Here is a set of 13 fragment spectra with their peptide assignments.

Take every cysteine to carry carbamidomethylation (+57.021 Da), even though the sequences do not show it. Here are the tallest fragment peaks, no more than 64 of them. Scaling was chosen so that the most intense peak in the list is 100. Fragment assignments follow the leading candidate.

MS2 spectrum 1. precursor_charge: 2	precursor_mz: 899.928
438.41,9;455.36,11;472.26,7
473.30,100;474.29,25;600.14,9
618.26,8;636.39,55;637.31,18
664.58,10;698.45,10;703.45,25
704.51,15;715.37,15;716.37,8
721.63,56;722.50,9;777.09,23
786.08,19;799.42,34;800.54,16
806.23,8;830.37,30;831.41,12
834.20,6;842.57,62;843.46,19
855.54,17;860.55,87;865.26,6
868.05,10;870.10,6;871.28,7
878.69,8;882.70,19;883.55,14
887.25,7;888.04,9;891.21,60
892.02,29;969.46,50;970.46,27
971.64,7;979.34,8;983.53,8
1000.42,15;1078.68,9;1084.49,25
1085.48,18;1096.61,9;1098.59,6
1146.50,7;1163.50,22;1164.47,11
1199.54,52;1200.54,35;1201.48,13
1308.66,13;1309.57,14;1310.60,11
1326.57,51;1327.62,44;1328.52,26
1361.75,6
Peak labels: {"473.30": "y4", "636.39": "y5 +Y", "799.42": "y6 +Y", "969.46": "y8 +GL", "1084.49": "y9 +D", "1199.54": "y10 +D", "1327.62": "y11 +K", "664.58": "y11 2+", "721.63": "y12 2+ +N", "786.08": "y13 2+ +E", "842.57": "y14 2+ +L", "472.26": "b4", "715.37": "b6 +KD", "830.37": "b7 +D", "887.25": "b8 +G", "1000.42": "b9 +L", "1163.50": "b10 +Y", "1326.57": "b11 +Y", "618.26": "y5-H2O", "1146.50": "b10-NH3", "1309.57": "b11-NH3", "600.14": "b5 or y10 2+", "891.21": "prec-H2O 2+", "474.29": "y4 M+1", "637.31": "y5 M+1", "716.37": "b6 M+1", "800.54": "y6 M+1", "831.41": "b7 M+1", "970.46": "y8 M+1", "1085.48": "y9 M+1", "1164.47": "b10 M+1", "1200.54": "y10 M+1", "1328.52": "y11 M+1"}
Best candidate: DLENKDDGLYYPQTK - 0.99
Molecular formula: C79H119N19O29
Matched intensity: 69%

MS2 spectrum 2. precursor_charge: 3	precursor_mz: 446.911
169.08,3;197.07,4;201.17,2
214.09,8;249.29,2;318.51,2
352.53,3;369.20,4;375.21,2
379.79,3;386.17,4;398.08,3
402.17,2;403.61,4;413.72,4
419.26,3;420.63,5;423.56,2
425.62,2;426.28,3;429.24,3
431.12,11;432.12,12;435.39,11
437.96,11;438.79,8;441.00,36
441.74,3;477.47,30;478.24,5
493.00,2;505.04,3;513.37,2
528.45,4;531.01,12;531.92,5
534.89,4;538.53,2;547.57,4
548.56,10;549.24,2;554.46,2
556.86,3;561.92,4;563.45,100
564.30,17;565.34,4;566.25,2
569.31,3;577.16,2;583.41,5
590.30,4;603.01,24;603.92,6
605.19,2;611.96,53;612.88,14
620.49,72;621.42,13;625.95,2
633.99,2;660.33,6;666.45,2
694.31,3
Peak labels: {"590.30": "y6", "477.47": "y9 2+ +LHI", "563.45": "y11 2+ +GD", "620.49": "y12 2+ +N", "214.09": "b2 +VN", "386.17": "b4 +GD", "432.12": "b9 2+", "441.00": "prec-H2O 3+"}
Best candidate: VNGDLHIGGVMVK - 0.99
Molecular formula: C58H99N17O17S
Matched intensity: 45%

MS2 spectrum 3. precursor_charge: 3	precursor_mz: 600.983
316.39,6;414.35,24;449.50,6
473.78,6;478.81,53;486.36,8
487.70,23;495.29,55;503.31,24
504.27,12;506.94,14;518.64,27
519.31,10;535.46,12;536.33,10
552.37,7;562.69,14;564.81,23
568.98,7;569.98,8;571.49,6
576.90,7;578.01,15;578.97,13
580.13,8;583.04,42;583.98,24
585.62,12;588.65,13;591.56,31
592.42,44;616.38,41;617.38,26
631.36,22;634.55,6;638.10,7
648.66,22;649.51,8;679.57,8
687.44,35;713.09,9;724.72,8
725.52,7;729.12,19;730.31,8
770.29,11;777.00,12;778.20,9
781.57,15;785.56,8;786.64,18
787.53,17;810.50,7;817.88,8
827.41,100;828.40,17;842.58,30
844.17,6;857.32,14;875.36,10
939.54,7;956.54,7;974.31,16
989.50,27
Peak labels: {"631.36": "y5", "316.39": "y5 2+", "827.41": "y7 +PV", "414.35": "y7 2+", "777.00": "y14 2+", "875.36": "b8", "974.31": "b9 +V", "487.70": "b9 2+", "585.62": "b11 2+ +PV", "634.55": "b12 2+ +P", "810.50": "y7-NH3", "857.32": "b8-H2O", "478.81": "b9-H2O 2+", "576.90": "b11-H2O 2+", "828.40": "y7 M+1"}
Best candidate: TFYM(+15.99)SAGTVPVPIVFR - 0.90
Molecular formula: C85H129N19O22S
Matched intensity: 29%

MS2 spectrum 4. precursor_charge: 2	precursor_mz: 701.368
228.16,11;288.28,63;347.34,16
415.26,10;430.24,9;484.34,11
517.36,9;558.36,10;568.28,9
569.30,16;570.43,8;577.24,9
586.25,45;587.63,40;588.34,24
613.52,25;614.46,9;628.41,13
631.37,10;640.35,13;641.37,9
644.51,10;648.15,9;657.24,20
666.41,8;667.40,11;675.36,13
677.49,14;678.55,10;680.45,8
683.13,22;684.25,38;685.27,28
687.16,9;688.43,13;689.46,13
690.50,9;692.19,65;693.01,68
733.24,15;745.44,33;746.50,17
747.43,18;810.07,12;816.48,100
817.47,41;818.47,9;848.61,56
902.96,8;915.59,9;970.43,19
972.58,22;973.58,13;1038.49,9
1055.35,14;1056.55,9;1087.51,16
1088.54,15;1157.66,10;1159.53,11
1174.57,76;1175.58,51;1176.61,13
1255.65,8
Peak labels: {"347.34": "y3 +SLK", "517.36": "y5 +GL", "631.37": "y6 +N", "745.44": "y7 +N", "816.48": "y8 +A", "915.59": "y9 +V", "972.58": "y10 +G", "1087.51": "y11 +D", "1174.57": "y12 +S", "587.63": "y12 2+", "644.51": "y13 2+ +I", "228.16": "b2 +NI", "430.24": "b4 +SD", "586.25": "b6 +GV", "657.24": "b7 +A", "1255.65": "b13", "568.28": "b6-H2O", "569.30": "b6-NH3", "640.35": "b7-NH3", "1038.49": "b11-NH3", "558.36": "a6", "692.19": "prec-H2O 2+", "570.43": "b6-NH3 M+1", "746.50": "y7 M+1", "817.47": "y8 M+1", "973.58": "y10 M+1", "1175.58": "y12 M+1"}
Best candidate: NISDGVANNGLSLK - 0.99
Molecular formula: C58H100N18O22
Matched intensity: 51%

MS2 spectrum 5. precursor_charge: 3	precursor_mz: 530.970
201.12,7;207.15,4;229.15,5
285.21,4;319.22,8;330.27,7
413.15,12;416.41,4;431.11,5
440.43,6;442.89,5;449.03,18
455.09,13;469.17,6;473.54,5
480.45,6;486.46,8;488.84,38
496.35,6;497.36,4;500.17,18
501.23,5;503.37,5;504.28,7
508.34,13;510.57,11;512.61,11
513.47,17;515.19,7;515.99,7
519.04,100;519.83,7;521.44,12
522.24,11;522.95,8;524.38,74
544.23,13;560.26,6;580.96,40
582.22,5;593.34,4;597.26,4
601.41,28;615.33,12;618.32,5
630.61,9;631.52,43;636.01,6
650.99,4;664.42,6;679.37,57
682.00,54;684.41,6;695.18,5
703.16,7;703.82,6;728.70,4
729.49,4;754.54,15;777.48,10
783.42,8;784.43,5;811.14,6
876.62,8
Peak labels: {"440.43": "y8 2+", "488.84": "y9 2+ +P", "524.38": "y10 2+ +A", "580.96": "y11 2+ +L", "631.52": "y12 2+ +T", "682.00": "y13 2+ +T", "229.15": "b2 +DL", "330.27": "b3 +T", "544.23": "b5 +TL", "615.33": "b6 +A", "510.57": "b10 2+", "413.15": "b4-H2O", "201.12": "a2", "455.09": "y13 3+ or y4-H2O"}
Best candidate: DLTTLAPGLHVQAVR - 0.99
Molecular formula: C70H119N21O21
Matched intensity: 39%

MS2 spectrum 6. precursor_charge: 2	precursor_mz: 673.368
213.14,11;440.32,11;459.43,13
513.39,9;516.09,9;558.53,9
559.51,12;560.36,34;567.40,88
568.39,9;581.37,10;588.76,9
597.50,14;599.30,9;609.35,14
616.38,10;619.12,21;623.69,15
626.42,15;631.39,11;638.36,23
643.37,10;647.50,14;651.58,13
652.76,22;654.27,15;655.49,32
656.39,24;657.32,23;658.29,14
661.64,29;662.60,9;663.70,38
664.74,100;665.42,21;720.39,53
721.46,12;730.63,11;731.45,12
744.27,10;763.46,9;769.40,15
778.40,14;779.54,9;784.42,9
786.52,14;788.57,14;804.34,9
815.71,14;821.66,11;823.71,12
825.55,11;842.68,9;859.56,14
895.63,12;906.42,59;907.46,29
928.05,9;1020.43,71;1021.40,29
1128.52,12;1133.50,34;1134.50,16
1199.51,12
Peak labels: {"459.43": "y4", "560.36": "y5 +T", "720.39": "y6 +C", "906.42": "y7 +W", "1020.43": "y8 +N", "1133.50": "y9 +L", "567.40": "y9 2+", "213.14": "b2 +VL", "440.32": "b4 +LN", "626.42": "b5 +W", "786.52": "b6 +C", "1128.52": "b9 +TQI", "1199.51": "b10 +A", "609.35": "b5-NH3", "769.40": "b6-NH3", "664.74": "prec-H2O 2+", "721.46": "y6 M+1", "907.46": "y7 M+1", "1021.40": "y8 M+1", "1134.50": "y9 M+1"}
Best candidate: VLLNWCTQIAK - 0.99
Molecular formula: C61H100N16O16S
Matched intensity: 51%

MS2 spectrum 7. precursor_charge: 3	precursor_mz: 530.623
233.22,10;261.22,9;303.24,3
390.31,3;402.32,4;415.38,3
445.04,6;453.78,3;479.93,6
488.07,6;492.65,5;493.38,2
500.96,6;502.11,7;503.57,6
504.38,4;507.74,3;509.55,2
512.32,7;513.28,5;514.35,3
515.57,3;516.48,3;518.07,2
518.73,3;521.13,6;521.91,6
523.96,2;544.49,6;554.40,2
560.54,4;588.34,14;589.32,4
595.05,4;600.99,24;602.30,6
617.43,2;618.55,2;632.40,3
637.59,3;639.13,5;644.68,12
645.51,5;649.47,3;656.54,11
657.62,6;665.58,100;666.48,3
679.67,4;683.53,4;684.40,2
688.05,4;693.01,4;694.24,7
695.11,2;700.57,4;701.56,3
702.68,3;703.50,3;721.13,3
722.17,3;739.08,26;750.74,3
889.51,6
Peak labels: {"303.24": "y2 +QR", "402.32": "y3 +V", "588.34": "y5 +GE", "600.99": "y10 2+", "665.58": "y11 2+ +E", "739.08": "y12 2+ +F", "261.22": "b2 +IF", "390.31": "b3 +E", "632.40": "b5 +LE", "889.51": "b7 +KE", "644.68": "b11 2+", "656.54": "y11-H2O 2+", "233.22": "a2", "589.32": "y5 M+1"}
Best candidate: IFELEKELGEVQR - 0.99
Molecular formula: C71H116N18O23
Matched intensity: 53%

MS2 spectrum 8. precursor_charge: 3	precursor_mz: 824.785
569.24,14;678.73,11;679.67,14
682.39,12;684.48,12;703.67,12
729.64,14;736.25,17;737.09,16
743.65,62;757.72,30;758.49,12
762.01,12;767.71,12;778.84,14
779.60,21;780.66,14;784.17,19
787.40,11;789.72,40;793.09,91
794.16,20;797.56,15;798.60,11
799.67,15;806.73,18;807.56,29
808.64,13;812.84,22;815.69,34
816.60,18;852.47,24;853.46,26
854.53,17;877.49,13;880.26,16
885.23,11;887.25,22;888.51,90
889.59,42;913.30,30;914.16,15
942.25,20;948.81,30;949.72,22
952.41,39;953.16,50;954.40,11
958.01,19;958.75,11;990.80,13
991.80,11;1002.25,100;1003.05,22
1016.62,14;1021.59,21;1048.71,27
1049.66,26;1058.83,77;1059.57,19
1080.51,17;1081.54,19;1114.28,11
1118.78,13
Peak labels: {"888.51": "y8", "729.64": "y13 2+", "887.25": "y16 2+ +SDL", "952.41": "y17 2+ +M", "1002.25": "y18 2+ +V", "1058.83": "y19 2+ +L", "569.24": "b6", "787.40": "b8 +MS", "743.65": "b14 2+", "793.09": "b15 2+ +V", "948.81": "b18 2+ +PIT", "682.39": "b7-H2O", "889.59": "y8 M+1"}
Best candidate: DAGLLVMSDLTVNRVPITSTELK - 0.99
Molecular formula: C107H186N28O36S
Matched intensity: 39%

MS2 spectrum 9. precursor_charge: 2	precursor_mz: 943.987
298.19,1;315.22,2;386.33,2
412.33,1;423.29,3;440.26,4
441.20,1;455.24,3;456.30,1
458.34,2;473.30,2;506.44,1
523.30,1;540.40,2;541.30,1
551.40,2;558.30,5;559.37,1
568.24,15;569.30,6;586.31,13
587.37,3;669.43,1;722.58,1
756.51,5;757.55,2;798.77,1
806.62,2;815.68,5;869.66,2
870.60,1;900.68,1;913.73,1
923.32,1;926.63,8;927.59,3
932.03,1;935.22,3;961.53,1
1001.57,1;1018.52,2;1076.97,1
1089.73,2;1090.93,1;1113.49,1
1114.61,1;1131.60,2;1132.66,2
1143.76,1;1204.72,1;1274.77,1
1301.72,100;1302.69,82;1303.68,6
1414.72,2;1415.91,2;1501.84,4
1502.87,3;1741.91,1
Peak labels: {"506.44": "y4", "669.43": "y5 +Y", "756.51": "y6 +S", "926.63": "y8 +GI", "1089.73": "y9 +Y", "1301.72": "y11 +PD", "1501.84": "y13 +SL", "815.68": "y14 2+ +Q", "386.33": "b3 +AWQ", "586.31": "b5 +SL", "961.53": "b8 +PDY", "1018.52": "b9 +G", "1131.60": "b10 +I", "806.62": "y14-H2O 2+", "455.24": "b4-H2O", "568.24": "b5-H2O", "558.30": "a5", "935.22": "prec-H2O 2+", "587.37": "b5 M+1", "757.55": "y6 M+1", "927.59": "y8 M+1", "1302.69": "y11 M+1", "1502.87": "y13 M+1"}
Best candidate: AWQSLPDYGISYFIVK - 0.99
Molecular formula: C92H131N19O24
Matched intensity: 81%

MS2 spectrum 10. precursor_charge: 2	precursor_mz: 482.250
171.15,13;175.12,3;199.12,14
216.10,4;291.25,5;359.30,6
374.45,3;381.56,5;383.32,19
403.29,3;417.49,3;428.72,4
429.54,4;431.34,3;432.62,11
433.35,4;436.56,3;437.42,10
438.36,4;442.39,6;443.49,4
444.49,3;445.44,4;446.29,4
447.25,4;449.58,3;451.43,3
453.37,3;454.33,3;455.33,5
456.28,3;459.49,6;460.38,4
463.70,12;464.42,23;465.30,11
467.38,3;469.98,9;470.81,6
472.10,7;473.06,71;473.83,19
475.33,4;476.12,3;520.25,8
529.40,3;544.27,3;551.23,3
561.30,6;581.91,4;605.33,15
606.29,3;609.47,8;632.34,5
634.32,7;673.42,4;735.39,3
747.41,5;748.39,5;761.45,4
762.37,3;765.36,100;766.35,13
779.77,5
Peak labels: {"291.25": "y3 +SGK", "605.33": "y6 +NSL", "765.36": "y7 +C", "383.32": "y7 2+", "432.62": "y8 2+ +V", "199.12": "b2 +VV", "359.30": "b3 +C", "673.42": "b6 +NSL", "747.41": "y7-H2O", "171.15": "a2", "606.29": "y6 M+1", "766.35": "y7 M+1"}
Best candidate: VVCNSLSGK - 0.99
Molecular formula: C39H70N12O14S
Matched intensity: 38%

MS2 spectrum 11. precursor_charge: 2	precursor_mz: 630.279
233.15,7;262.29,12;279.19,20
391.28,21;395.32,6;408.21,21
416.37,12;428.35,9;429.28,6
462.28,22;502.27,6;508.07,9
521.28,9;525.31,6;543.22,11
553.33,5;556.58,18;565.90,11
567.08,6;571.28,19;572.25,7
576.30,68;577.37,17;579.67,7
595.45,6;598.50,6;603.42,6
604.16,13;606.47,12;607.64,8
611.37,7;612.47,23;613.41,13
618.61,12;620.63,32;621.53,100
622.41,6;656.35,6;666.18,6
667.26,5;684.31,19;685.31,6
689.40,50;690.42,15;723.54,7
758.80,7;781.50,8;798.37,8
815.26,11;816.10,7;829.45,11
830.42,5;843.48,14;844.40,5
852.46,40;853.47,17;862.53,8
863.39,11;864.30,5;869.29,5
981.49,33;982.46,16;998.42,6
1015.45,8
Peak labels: {"262.29": "y2 +SR", "391.28": "y3 +E", "462.28": "y4 +A", "576.30": "y5 +N", "689.40": "y6 +L", "852.46": "y7 +Y", "981.49": "y8 +E", "279.19": "b2 +YD", "408.21": "b3 +E", "571.28": "b4 +Y", "684.31": "b5 +L", "798.37": "b6 +N", "869.29": "b7 +A", "998.42": "b8 +E", "553.33": "b4-H2O", "543.22": "a4", "656.35": "a5", "621.53": "prec-H2O 2+", "572.25": "b4 M+1", "577.37": "y5 M+1", "685.31": "b5 M+1", "690.42": "y6 M+1", "853.47": "y7 M+1", "982.46": "y8 M+1"}
Best candidate: YDEYLNAESR - 0.99
Molecular formula: C54H78N14O21
Matched intensity: 59%

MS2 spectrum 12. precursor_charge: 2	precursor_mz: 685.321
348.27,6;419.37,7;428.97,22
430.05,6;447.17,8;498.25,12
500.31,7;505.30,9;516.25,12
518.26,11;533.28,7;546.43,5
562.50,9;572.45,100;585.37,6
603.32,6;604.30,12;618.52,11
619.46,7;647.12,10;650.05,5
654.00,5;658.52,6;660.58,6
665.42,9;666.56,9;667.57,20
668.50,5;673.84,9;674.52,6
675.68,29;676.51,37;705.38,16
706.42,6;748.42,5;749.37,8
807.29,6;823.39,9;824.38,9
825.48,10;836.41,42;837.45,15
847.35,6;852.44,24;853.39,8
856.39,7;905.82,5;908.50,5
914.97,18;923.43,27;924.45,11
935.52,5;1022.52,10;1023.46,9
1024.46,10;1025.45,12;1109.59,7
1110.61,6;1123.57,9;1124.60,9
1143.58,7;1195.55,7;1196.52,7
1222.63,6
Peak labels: {"505.30": "y5", "618.52": "y6 +L", "749.37": "y7 +M", "836.41": "y8 +S", "935.52": "y9 +V", "1022.52": "y10 +S", "1109.59": "y11 +S", "348.27": "b3 +EMS", "1222.63": "y12-H2O", "516.25": "b5-H2O", "603.32": "b6-H2O", "847.35": "b8-H2O", "1195.55": "a12", "676.51": "prec-H2O 2+", "837.45": "y8 M+1", "1110.61": "y11 M+1"}
Best candidate: EMSSVSMLDAATK - 0.98
Molecular formula: C55H96N14O22S2
Matched intensity: 25%

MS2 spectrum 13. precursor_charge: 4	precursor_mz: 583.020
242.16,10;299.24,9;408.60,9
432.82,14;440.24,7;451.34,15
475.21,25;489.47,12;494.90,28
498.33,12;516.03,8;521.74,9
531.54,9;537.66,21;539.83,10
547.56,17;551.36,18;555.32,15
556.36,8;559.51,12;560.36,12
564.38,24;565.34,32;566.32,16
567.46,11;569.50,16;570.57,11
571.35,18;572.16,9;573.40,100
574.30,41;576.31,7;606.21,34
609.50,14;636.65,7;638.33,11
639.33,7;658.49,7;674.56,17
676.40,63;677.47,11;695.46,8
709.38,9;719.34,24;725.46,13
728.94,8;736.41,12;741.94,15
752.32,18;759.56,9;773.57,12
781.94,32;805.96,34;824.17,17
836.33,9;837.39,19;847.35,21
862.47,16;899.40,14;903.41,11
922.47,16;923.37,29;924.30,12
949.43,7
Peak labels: {"475.21": "y4", "606.21": "y5 +M", "719.34": "y6 +I", "432.82": "b7 2+", "498.33": "b8 2+ +M", "555.32": "b9 2+ +N", "676.40": "b11 2+ +NQ", "741.94": "b12 2+ +M", "805.96": "b13 2+ +Q", "862.47": "b14 2+ +I", "695.46": "b17 3+ +MND"}
Best candidate: RHEVDQVMNNQMQIMNDAR - 0.99
Molecular formula: C92H153N33O32S3
Matched intensity: 24%

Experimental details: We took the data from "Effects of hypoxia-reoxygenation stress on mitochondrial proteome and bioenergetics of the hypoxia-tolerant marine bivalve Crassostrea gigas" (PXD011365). Sampled organism(s): Magallana gigas. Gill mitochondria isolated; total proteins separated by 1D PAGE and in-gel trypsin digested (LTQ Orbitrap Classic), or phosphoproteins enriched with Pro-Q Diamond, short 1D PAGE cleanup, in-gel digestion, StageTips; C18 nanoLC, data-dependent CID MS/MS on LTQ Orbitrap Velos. Protease used: trypsin. Fragment masses are of low resolution, good to about 0.5 m/z.